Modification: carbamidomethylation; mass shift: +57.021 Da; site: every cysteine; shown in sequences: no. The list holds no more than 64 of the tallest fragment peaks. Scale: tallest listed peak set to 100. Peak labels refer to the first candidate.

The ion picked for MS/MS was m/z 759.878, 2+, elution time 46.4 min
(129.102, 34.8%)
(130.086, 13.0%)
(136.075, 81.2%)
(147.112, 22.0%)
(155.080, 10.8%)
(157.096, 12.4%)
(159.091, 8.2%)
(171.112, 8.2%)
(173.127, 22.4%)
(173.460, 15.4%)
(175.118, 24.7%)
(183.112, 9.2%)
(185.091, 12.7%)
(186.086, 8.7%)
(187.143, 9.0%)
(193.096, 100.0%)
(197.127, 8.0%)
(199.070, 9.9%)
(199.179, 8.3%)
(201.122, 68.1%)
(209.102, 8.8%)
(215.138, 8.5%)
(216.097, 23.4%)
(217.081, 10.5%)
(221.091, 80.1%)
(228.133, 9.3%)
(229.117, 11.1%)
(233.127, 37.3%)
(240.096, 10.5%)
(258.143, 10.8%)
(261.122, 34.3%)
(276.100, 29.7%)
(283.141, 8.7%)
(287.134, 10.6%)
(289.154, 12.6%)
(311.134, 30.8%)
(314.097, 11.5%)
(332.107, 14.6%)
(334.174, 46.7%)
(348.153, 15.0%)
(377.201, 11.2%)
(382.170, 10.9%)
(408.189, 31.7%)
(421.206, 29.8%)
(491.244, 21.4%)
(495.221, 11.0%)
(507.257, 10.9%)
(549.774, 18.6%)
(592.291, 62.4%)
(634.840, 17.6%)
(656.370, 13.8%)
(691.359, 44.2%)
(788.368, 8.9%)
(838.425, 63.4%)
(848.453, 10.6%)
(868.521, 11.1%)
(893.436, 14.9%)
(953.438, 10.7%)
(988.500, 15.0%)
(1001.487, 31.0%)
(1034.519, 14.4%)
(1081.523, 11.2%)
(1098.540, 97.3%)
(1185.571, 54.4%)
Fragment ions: 147.112 is y1, 377.201 is y3, 491.244 is y4, 592.291 is y5, 691.359 is y6, 838.425 is y7, 1001.487 is y8, 1098.540 is y9, 549.774 is y9^2, 1185.571 is y10, 221.091 is b2, 334.174 is b3, 421.206 is b4, 129.102 is y1-H2O, 130.086 is y1-NH3, 258.143 is y2-H2O, 1081.523 is y9-NH3, 193.096 is a2, 157.096 is int(SP-CO), 173.127 is int(IS-CO), 183.112 is int(IS-H2O), 185.091 is int(SP), 201.122 is int(IS), 216.097 is int(TN), 233.127 is int(PY-CO), 261.122 is int(PY), 348.153 is int(SPY), 408.189 is int(PYF), 495.221 is int(SPYF), 507.257 is int(PYFV), 136.075 is Imm-Y
Assignment: GYISPYFVTNTEK
Posterior probability: 0.99
Mods: none; Calculated mass: 1517.7402 Da; Precursor neutral mass: 1517.741 Da; Order not fixed by the main ion series: G1-Y2, T11-E12

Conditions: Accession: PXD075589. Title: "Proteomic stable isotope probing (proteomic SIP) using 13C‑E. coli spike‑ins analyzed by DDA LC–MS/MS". The sample: organism: mouse gut microbiome with Escherichia coli spike-in; material: feces peptides spiked with E. coli peptides; treatment: 13C-labeled E. coli peptide spike-in; dose: 50 atom% 13C. Proteolytic enzyme: trypsin. Instrument used: Orbitrap Fusion. Fragmentation used: HCD.